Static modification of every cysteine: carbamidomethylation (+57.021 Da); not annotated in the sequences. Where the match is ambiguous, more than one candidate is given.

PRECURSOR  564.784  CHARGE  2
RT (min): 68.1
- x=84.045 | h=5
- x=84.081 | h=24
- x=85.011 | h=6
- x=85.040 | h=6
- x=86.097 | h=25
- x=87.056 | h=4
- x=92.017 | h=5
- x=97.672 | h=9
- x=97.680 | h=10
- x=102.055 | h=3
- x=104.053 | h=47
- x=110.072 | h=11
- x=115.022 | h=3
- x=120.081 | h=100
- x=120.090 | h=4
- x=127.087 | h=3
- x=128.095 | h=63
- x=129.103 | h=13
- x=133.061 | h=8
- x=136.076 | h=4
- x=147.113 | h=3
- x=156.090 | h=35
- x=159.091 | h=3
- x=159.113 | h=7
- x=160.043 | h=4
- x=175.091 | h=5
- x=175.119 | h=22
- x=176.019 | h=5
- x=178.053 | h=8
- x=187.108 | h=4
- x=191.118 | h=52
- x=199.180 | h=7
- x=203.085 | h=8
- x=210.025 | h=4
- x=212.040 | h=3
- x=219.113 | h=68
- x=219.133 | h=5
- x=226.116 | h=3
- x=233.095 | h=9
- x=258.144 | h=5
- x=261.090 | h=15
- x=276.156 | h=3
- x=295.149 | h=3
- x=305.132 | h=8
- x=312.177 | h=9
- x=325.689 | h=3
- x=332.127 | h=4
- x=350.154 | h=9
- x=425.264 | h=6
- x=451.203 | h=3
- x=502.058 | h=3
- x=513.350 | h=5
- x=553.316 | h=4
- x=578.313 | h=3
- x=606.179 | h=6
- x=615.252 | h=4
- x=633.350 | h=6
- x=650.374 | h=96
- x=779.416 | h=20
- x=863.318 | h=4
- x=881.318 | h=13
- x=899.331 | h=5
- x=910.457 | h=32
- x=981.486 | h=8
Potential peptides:
1. FAMEPQLHR, very strong
PTMs: none
Calculated mass: 1127.5546 Da
Intensity explained: 65%
Bond coverage: 8 of 8
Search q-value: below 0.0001
Taxon: Leishmania tarentolae
Stretches of unproven order: none
Fragment assignments:
ion	m/z
E-H2O immonium	84.05
L/I immonium	86.10
E immonium	102.06
M immonium	104.05
H immonium	110.07
F immonium	120.08
internal AM-CO	175.09
y1+	175.12
a2+	191.12
internal AM	203.09
b2+	219.11
internal ME-CO	233.10
internal ME	261.09
y2-NH3+	295.15
y2+	312.18
y5++	325.69
internal AME	332.13
b3+	350.15
y3+	425.26
y4+	553.32
y5-NH3+	633.35
y5+	650.37
y6+	779.42
y7+	910.46
y8+	981.49

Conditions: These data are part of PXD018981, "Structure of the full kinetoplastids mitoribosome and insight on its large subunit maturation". Species listed for the study: Leishmania tarentolae and Trypanosoma cruzi cruzi. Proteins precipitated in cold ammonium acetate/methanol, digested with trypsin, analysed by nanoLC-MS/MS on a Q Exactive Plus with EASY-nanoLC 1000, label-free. Enzymatic digestion was performed using trypsin. Fragmentation | HCD.